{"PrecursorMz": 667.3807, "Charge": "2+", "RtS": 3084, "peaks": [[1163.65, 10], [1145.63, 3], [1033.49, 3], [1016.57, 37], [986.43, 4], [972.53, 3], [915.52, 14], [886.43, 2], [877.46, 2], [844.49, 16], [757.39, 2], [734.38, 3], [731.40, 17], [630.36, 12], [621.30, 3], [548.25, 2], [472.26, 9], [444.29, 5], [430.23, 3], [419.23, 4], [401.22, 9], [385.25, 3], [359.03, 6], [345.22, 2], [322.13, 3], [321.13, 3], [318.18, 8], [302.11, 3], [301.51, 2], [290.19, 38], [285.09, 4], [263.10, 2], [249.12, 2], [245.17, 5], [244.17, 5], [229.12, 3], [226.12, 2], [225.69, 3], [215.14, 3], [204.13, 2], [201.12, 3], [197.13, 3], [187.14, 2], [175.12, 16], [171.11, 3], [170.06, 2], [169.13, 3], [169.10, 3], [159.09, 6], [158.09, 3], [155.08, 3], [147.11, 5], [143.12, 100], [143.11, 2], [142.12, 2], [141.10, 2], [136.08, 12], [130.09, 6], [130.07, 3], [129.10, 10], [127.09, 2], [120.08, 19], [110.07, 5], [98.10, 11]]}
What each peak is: 175.12 = y1 +R | 345.22 = y3 +AV | 444.29 = y4 +V | 630.36 = y6 +GE | 731.40 = y7 +T | 844.49 = y8 +L | 915.52 = y9 +A | 1016.57 = y10 +T | 1163.65 = y11 +F | 171.11 = b1 +[Carbamidomethyl]-I | 318.18 = b2 +F | 419.23 = b3 +T | 158.09 = y1-NH3 | 1145.63 = y11-H2O | 401.22 = b3-H2O | 472.26 = b4-H2O | 143.12 = a1 | 290.19 = a2 | 187.14 = int(LT-CO) | 197.13 = int(LT-H2O) | 201.12 = int(EV-CO) | 215.14 = int(LT) | 229.12 = int(EV) | 249.12 = int(FT) | 120.08 = imm(F)
Proposed peptide: [Carbamidomethyl]-IFTALTGEVAVR - 0.85
PTMs: carbamidomethylation on the N-terminus | Matched intensity: 70% | Cleavages seen: 9 of 11 | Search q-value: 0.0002 | Neutral mass: 1332.747 Da | Residues the ladder does not order: G7-E8, A10-V11

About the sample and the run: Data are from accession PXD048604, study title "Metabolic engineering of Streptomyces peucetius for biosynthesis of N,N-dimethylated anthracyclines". organism=Streptomyces peucetius subsp. caesius. The proteins underwent trypsin digestion. Mass spectrometer Q Exactive HF, fragmentation HCD.